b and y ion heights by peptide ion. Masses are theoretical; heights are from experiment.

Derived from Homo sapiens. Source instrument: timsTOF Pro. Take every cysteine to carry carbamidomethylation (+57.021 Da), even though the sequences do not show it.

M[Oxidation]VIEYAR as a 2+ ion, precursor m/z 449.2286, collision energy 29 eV
247.1111;63 "b2"
360.1952;54 "b3"
409.2194;61 "y3"
538.2620;57 "y4"
651.3461;100 "y5"
652.3011;12 "b5"
750.4145;57 "y6"

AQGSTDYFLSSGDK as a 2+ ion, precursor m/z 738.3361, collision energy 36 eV
257.1244;33 "b3"
493.2253;27 "y5"
560.2311;33 "b6"
606.3093;100 "y6"
753.3777;22 "y7"
870.3629;14 "b8"
916.4411;23 "y8"
1031.4680;24 "y9"
1132.5157;39 "y10"
1276.5692;28 "y12"

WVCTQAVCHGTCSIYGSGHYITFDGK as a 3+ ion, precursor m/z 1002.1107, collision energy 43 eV
204.1343;36 "y2"
286.1550;55 "b2"
319.1612;34 "y3"
446.1856;28 "b3"
466.2296;34 "y4"
490.7455;37 "y8(2+)"
519.2562;34 "y9(2+)"
547.2333;50 "b4"
562.7722;29 "y10(2+)"
567.2773;76 "y5"
591.2829;100 "y11(2+)"
650.7817;24 "b11(2+)"
672.8146;55 "y12(2+)"
675.2919;24 "b5"
680.3614;30 "y6"
729.3566;20 "y13(2+)"
730.7971;20 "b12(2+)"
746.3290;47 "b6"
772.8726;31 "y14(2+)"
774.3130;25 "b13(2+)"
830.8551;27 "b14(2+)"
843.4247;52 "y7"
845.3975;29 "b7"
852.8879;61 "y15(2+)"
912.3867;48 "b15(2+)"
931.9225;44 "y17(2+)"
940.8975;28 "b16(2+)"
980.4836;28 "y8"
984.4135;17 "b17(2+)"
1000.4520;23 "y18(2+)"
1005.4281;25 "b8"
1012.9242;32 "b18(2+)"
1037.5051;24 "y9"
1080.4673;32 "y19(2+)"
1081.4537;50 "b19(2+)"
1124.5371;30 "y10"
1130.0015;31 "y20(2+)"
1142.4869;21 "b9"
1162.9854;14 "b20(2+)"
1165.5200;36 "y21(2+)"
1181.5586;67 "y11"
1199.5084;12 "b10"
1219.5273;19 "b21(2+)"
1229.5493;31 "y22(2+)"
1270.0513;28 "b22(2+)"
1280.0732;49 "y23(2+)"
1300.5562;20 "b11"
1343.5854;16 "b23(2+)"
1344.6219;50 "y12"
1360.0885;79 "y24(2+)"
1401.0989;18 "b24(2+)"
1409.6227;24 "y25(2+)"
1457.7059;8 "y13"
1460.5868;19 "b12"
1544.7380;40 "y14"
1547.6188;15 "b13"

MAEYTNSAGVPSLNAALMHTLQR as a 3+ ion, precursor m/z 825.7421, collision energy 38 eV
332.1275;42 "b3"
495.1908;4 "b4"
517.3093;30 "y4"
577.8086;51 "y10(2+)"
634.3506;49 "y11(2+)"
654.3682;51 "y5"
710.2814;33 "b6"
726.3930;100 "y13(2+)"
785.4087;30 "y6"
804.4379;31 "y15(2+)"
839.9565;81 "y16(2+)"
868.3505;4 "b8"
898.4927;31 "y7"
940.4940;38 "y18(2+)"
969.5298;4 "y8"
991.0178;24 "y19(2+)"
1024.4404;17 "b10"
1040.5670;12 "y9"
1137.0708;43 "y21(2+)"
1154.6099;20 "y10"
1172.5894;32 "y22(2+)"
1451.7787;14 "y13"